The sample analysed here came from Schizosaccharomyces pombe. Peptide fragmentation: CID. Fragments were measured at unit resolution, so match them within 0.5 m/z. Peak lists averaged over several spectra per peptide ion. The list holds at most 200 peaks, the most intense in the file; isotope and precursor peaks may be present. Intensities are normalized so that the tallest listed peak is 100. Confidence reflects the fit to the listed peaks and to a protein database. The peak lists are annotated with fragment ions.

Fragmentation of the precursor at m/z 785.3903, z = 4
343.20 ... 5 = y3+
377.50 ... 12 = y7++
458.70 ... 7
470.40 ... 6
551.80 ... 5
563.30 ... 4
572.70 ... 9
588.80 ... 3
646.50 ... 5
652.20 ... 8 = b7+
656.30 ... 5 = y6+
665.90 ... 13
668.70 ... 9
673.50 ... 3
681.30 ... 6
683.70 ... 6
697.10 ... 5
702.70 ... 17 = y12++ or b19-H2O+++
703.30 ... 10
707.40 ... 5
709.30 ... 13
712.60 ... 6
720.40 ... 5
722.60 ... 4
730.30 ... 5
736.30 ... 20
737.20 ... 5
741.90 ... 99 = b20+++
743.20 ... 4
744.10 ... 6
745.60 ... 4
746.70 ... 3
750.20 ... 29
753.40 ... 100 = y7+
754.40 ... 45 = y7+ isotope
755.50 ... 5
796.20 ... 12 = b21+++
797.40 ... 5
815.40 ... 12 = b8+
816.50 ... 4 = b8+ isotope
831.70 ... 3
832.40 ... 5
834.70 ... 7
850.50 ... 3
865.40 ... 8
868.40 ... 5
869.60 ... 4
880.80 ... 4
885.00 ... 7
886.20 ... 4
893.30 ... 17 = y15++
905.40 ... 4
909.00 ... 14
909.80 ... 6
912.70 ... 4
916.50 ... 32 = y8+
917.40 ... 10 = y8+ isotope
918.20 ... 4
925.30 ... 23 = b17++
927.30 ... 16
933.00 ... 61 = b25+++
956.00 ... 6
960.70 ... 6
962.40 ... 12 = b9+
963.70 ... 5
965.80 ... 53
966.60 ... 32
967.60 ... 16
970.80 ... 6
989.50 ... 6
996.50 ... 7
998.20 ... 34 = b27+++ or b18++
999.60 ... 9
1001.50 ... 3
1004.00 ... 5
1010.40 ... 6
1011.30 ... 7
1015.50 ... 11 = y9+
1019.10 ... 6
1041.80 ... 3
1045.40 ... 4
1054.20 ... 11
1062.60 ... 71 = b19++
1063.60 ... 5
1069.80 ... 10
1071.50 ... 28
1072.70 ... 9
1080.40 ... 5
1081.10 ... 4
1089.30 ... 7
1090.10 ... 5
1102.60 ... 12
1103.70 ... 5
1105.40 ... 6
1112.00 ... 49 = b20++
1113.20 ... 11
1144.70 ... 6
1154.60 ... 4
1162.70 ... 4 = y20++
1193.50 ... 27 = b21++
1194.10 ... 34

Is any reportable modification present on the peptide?
Yes, the peptide has oxidation on M16.

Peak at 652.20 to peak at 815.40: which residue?
The gap comes to 163.20. The residue that fits is tyrosine (Y), residue mass 163.06.

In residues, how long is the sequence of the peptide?
The peptide is 28 residues long.

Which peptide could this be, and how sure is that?
* HASIDGAYFGTSFPHM[Oxidation]LFQVYPELAVPK: 0.99

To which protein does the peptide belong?
Casein kinase II subunit beta (ckb1, P40232), residues 155 to 182.

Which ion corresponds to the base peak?
The peak at m/z 753.40 is the ion y7+, which here means the last 7 residues (PELAVPK), charge 1+.